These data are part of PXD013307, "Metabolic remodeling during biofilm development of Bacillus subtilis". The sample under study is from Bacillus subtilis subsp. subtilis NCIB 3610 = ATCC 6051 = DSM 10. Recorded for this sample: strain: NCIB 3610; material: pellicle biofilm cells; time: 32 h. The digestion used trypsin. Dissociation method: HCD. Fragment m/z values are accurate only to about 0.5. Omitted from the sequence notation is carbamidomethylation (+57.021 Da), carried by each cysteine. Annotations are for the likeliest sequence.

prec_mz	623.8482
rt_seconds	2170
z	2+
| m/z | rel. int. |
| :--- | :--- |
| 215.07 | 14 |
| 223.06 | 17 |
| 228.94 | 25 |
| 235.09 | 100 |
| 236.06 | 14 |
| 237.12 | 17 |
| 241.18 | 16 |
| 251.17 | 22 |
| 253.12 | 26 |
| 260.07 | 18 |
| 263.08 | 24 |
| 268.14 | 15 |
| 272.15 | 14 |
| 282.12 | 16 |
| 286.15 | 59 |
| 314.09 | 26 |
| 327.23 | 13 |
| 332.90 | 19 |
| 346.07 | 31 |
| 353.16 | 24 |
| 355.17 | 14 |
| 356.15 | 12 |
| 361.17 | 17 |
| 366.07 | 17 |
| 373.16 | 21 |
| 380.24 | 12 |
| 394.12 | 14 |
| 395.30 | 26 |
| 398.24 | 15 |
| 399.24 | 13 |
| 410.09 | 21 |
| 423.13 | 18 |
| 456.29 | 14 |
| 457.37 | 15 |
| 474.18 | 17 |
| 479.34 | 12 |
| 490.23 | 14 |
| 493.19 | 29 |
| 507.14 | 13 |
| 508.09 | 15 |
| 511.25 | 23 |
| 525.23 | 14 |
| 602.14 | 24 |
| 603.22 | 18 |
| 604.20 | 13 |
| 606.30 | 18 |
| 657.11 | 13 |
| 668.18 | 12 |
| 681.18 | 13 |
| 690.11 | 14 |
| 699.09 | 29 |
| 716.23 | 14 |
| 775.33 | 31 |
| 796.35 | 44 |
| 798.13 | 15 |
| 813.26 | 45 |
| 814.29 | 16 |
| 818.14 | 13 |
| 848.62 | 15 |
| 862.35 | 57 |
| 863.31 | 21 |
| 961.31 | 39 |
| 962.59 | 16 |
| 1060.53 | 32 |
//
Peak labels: 260.07 y(2) | 361.17 y(3) | 490.23 y(4) | 775.33 y(7) | 862.35 y(8) | 961.31 y(9) | 1060.53 y(10) | 286.15 b(3) | 268.14 b(3)-H2O | 511.25 b(6)-H2O | 863.31 y(8) 13C
Leading candidate: SVVVSGDIETIK
Match confidence: 99%
Modifications: none; Elemental formula: C54H95N13O20; Calculated monoisotopic mass: 1245.6816 Da; Share of listed intensity explained: 23%; Organism: Bacillus subtilis; Order taken from the database: S1-V2, G6-I8, I11-K12